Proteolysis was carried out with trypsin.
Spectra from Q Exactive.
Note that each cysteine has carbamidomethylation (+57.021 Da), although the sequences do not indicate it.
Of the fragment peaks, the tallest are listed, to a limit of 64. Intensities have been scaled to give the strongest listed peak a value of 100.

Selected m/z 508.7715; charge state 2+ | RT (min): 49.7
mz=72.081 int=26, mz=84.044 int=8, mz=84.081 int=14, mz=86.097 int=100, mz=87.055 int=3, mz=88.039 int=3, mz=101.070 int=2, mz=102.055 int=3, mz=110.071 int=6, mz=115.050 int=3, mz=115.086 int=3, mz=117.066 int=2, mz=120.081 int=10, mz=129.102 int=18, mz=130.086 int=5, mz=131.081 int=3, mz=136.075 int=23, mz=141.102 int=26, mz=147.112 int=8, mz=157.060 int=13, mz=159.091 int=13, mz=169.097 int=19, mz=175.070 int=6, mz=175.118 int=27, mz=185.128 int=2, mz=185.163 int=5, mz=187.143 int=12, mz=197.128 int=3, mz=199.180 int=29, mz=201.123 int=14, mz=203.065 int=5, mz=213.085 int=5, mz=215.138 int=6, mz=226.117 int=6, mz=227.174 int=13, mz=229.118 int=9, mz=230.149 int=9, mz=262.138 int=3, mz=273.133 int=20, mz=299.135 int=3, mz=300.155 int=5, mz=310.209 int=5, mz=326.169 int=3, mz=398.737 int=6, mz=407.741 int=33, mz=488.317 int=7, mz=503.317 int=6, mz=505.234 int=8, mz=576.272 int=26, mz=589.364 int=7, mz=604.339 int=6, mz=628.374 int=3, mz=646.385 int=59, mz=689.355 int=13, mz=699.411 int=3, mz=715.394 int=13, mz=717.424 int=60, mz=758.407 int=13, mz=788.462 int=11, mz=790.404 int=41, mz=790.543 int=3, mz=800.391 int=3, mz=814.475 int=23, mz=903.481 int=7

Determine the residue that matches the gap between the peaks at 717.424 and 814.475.
The gap comes to 97.051. The residue that fits is proline (P), residue mass 97.053.

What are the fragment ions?
y1 175.118 | y4 488.317 | y5 589.364 | y6 646.385 | y7 717.424 | y8 814.475 | y8²⁺ 407.741 | b2 203.065 | y6-H2O 628.374 | y7-H2O 699.411 | y8-H2O²⁺ 398.737 | a2 175.070 | internal PAG 226.117 | Imm-L/I 86.097 | Imm-D 88.039

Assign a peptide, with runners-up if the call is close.
SDPAGTSLIR
Estimated probability: 0.99